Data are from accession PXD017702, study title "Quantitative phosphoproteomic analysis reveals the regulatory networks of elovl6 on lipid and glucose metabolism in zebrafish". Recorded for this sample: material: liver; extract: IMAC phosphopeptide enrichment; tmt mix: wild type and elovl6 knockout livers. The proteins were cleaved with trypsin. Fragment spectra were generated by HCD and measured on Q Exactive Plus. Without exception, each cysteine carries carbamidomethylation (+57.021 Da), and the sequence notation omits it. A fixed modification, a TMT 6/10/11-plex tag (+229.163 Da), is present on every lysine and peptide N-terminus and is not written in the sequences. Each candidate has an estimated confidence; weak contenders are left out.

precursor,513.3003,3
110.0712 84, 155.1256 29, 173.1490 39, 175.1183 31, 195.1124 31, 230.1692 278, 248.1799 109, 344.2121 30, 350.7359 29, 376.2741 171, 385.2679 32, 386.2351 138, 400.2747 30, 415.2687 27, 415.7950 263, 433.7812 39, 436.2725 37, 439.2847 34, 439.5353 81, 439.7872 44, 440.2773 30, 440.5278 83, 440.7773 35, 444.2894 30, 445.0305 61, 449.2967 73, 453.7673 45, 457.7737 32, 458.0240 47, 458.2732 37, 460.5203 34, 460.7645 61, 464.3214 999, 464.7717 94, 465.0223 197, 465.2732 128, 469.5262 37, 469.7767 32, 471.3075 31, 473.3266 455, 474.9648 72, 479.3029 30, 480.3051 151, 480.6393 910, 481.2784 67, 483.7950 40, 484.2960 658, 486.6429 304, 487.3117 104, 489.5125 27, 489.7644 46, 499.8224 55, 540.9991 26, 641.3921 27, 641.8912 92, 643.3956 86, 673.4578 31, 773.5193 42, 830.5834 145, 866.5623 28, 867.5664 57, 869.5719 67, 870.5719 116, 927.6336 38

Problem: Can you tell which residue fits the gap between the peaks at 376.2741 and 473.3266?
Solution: Spacing 97.0525 -> proline (P), residue mass 97.0528.

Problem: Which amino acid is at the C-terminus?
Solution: That is lysine (K).

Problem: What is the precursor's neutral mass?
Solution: Evaluating 3 × (m/z − 1.00728) gives 1536.879 Da.

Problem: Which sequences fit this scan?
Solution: {"NLTGRLT[Phospho]PK": "fairly confident"}

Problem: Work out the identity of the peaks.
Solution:
* 480.64 = precursor-H3PO4+++
* 484.30 = b(7)-H3PO4++
* 473.33 = y(2)
* 230.17 = tag ion
* 376.27 = y(1)
* 386.24 = b(5)++
* 433.78 = b(6)-H2O++
* 439.28 = b(2)-H2O
* 344.21 = b(1)
* 440.28 = b(2)-NH3

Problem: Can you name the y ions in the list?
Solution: y1 and y2.

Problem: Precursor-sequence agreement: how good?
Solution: The error is -0.3 ppm, given a calculated m/z of 513.3004.

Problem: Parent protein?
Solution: Teashirt homolog 1 (tshz1, B3DJM5), residues 924 to 932.